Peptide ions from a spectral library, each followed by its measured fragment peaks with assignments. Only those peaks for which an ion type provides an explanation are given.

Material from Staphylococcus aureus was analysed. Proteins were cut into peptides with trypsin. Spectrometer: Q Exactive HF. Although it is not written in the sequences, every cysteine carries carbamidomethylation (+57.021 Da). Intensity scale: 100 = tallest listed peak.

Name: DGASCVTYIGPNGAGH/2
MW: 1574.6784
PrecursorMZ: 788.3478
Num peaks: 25
110.0718 30 H immonium
133.0432 8 C(cam) immonium
136.0760 20 Y immonium
145.0610 8 a2
156.0771 31 y1
173.0560 33 b2
195.0879 7 y2-H2O
212.1032 10 int(PN)
213.0985 40 y2
216.0983 10 a3
244.0934 35 b3
248.0703 15 int(SC)
284.1369 10 y3
313.1146 13 b4-H2O
331.1251 13 b4
341.1586 26 y4
361.1530 8 int(CVT)
455.2018 9 y5
552.2531 39 y6
592.2467 10 y7-NH3
609.2746 100 y7
722.3588 31 y8
885.4245 14 y9
986.4713 23 y10
1085.5424 7 y11
Chance of being right: 0.99